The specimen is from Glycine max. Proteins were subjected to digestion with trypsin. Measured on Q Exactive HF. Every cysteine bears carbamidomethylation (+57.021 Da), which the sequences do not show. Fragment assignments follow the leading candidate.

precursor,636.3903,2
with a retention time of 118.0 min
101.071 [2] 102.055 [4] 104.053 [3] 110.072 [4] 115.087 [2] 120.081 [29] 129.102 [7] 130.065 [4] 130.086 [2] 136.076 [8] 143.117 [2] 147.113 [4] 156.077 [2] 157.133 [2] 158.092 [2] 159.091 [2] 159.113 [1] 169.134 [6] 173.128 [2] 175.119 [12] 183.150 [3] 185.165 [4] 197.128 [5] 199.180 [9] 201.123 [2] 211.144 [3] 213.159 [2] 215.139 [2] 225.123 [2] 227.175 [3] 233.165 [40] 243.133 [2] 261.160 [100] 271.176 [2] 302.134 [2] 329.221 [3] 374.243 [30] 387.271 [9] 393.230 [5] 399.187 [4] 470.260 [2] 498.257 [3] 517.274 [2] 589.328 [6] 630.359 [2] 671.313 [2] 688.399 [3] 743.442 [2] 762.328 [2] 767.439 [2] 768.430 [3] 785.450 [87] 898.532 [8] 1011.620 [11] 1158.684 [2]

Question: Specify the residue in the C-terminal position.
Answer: It is arginine (R).

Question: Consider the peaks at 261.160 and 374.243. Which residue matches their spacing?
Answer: The spacing comes out at 113.083. That corresponds to leucine or isoleucine (L/I), residue mass 113.084.

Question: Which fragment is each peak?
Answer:
120.081 → imm F
158.092 → y1-17
169.134 → internal PV-28
175.119 → y1
183.150 → internal IP-28
185.165 → internal VI-28
197.128 → internal PV
199.180 → internal LI-28
211.144 → internal IP
213.159 → internal VI
227.175 → internal LI
233.165 → a2
261.160 → b2
271.176 → y2-17
302.134 → internal VSD
374.243 → b3
387.271 → y3
393.230 → y7^2+
399.187 → internal PVSD
498.257 → internal PVSDV
589.328 → y5
688.399 → y6
767.439 → y7-18
768.430 → y7-17
785.450 → y7
898.532 → y8
1011.620 → y9
1158.684 → y10

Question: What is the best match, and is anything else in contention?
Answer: IFLIPVSDVIR
ID confidence: confident, 99%
Competing matches: n/a

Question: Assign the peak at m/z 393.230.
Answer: The signal at m/z 393.230 corresponds to y7^2+, namely the last 7 residues (PVSDVIR), charge 2+.

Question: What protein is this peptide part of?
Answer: Uncharacterized protein (LOC100499915, A0A0R0KN50), residues 180 to 190 (shared; other genes: 1).

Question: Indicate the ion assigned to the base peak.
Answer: The identity of the m/z 261.160 peak is b2: the first 2 residues (IF), charge 1+.